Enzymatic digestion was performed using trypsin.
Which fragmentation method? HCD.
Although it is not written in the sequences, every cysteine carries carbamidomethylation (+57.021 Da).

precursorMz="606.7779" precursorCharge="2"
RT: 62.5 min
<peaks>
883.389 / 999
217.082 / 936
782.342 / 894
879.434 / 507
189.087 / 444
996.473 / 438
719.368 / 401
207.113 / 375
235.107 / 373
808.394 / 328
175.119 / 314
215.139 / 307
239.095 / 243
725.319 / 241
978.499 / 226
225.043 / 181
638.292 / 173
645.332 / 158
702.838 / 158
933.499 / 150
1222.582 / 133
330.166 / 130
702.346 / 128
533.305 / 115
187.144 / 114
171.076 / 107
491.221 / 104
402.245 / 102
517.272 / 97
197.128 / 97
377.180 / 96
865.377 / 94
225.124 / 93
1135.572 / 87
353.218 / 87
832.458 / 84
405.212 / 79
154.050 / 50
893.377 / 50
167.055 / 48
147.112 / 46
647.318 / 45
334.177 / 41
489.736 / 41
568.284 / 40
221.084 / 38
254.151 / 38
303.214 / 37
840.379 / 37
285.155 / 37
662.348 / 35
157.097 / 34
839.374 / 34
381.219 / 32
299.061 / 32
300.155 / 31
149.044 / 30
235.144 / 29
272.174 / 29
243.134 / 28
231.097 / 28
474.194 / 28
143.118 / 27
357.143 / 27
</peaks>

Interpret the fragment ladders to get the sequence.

With a charge of 2+, the precursor at m/z 606.7779 amounts to 1211.541 Da as a neutral molecule.

y ions in order from the C-terminus, measured from water plus a proton (19.018):
y1 175.119: +156.101 = R
y3 377.180: +202.061 = a gap, perhaps A + M, or D + S
y4 491.221: +114.041 = N
y5 638.292: +147.071 = F
y6 725.319: +87.027 = S
y7 782.342: +57.023 = G
y8 883.389: +101.047 = T
y9 996.473: +113.084 = L/I
Whole peptide (MH+) minus the last y ion: 216.08 = a gap, perhaps D + T, or E + S

b fragments, read from the N-terminus, starting with one proton (1.007):
b2 217.082: +216.075 = a gap, perhaps D + T, or E + S
b3 330.166: +113.084 = L/I

Together the steps give <216.075>LTGSFN<202.061>R, with each open stretch written as its mass. Any L could be I.

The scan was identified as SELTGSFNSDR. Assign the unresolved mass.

216.075: SE, 216.075 by calculation
202.061: SD, 202.059 by calculation
The peptide's calculated mass is 1211.542 Da.

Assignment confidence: high, 99%
Assigned peaks: [(883.389, "y8"), (217.082, "b2"), (782.342, "y7"), (189.087, "a2"), (996.473, "y9"), (175.119, "y1"), (215.139, "int. LT"), (725.319, "y6"), (638.292, "y5"), (330.166, "b3"), (187.144, "int. LT-CO"), (491.221, "y4"), (197.128, "int. LT-H2O"), (377.180, "y3"), (865.377, "y8-H2O"), (225.124, "int. EL-H2O"), (489.736, "y9-H2O++"), (243.134, "int. EL"), (474.194, "y4-NH3")]
Probably co-isolated: AYVAYQDQVR, 2+, precursor 606.80. Ions: b2 235.107, b3 334.177, y3 402.245, b4 405.212, y4 517.272, y5 645.332, y6 808.394, y7 879.434, y8 978.499